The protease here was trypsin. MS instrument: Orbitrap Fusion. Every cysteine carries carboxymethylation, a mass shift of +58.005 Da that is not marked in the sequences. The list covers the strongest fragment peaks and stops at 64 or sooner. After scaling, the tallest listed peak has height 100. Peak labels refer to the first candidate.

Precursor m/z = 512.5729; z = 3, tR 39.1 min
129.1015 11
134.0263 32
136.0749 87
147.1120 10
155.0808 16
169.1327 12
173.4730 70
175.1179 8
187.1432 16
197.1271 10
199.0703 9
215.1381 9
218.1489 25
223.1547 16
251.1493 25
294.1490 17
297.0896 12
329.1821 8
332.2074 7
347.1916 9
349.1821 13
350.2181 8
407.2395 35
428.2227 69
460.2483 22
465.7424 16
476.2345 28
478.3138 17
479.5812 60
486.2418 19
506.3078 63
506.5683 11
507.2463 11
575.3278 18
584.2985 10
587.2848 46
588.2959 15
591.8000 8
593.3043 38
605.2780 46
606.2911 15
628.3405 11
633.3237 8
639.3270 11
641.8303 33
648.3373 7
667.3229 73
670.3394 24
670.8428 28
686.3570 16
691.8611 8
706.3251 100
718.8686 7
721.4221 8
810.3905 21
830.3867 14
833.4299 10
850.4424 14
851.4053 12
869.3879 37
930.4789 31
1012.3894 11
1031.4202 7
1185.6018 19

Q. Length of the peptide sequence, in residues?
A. It contains 13 residues.

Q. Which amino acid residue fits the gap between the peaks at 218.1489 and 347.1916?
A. Between the peaks lies a gap of 129.0427, matching glutamate (E), for which the residue mass is 129.0426.

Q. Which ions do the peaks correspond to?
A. 147.1120: y1, 218.1489: y2, 347.1916: y3, 476.2345: y4, 605.2780: y5, 706.3251: y6, 869.3879: y7, 251.1493: b2, 350.2181: b3, 407.2395: b4, 506.3078: b5, 667.3229: b6, 830.3867: b7, 129.1015: y1-H2O, 329.1821: y3-H2O, 1012.3894: y8-H2O, 332.2074: b3-H2O, 223.1547: a2, 478.3138: a5, 639.3270: a6, 506.5683: p-H2O+++, 136.0749: Imm-Y

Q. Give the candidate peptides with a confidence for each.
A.
1. HLVGVCYTEEEAK	99%

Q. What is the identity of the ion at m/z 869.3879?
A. That's y7 at m/z 869.3879, in other words the last 7 residues (YTEEEAK), charge 1+.

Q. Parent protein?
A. Cytochrome c1, heme protein, mitochondrial (CYC1, A0A287AZF9), residues 135 to 147; it is shared, with other genes numbering 2.

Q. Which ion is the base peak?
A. m/z 706.3251 is identified as y6, representing the last 6 residues (TEEEAK), charge 1+.

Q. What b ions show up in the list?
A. b2, b3, b4, b5, b6 and b7.